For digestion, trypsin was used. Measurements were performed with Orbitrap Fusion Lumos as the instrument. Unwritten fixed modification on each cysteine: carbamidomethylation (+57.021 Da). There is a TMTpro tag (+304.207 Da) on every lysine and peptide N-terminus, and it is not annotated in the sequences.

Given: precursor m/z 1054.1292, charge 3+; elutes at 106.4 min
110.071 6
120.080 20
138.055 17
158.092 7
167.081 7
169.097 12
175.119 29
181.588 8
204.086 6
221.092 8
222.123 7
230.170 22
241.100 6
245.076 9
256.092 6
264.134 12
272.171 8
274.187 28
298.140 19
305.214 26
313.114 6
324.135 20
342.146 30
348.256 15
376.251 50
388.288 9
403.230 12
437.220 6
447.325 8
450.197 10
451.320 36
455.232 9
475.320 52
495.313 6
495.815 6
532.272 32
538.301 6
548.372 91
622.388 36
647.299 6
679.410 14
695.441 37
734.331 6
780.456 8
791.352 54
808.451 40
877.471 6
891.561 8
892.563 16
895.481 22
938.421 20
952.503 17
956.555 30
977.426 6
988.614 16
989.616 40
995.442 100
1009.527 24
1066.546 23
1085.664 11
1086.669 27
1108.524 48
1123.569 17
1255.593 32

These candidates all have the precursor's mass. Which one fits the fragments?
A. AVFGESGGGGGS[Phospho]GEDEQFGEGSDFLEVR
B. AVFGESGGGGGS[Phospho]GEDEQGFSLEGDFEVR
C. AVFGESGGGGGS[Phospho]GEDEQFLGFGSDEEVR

AVFGESGGGGGS[Phospho]GEDEQFLGFGSDEEVR, listed as C. In terms of matched b and y ions, the counts are 15 for A, 14 for B and 21 for C.

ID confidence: 99%
Identified fragments: y1 (175.119) | y2 (274.187) | y3 (403.230) | y4 (532.272) | y5 (647.299) | y6 (734.331) | y7 (791.352) | y8 (938.421) | y9 (995.442) | y10 (1108.524) | y11 (1255.593) | b1 (376.251) | b2 (475.320) | b3 (622.388) | b4 (679.410) | b5 (808.451) | b6 (895.481) | b7 (952.503) | b8 (1009.527) | b9 (1066.546) | b10 (1123.569) | y1-17 (158.092) | y9-18 (977.426) | b6-18 (877.471) | a1 (348.256) | a2 (447.325) | a5 (780.456) | internal ED (245.076) | F immonium (120.080) | cleaved tag (305.214)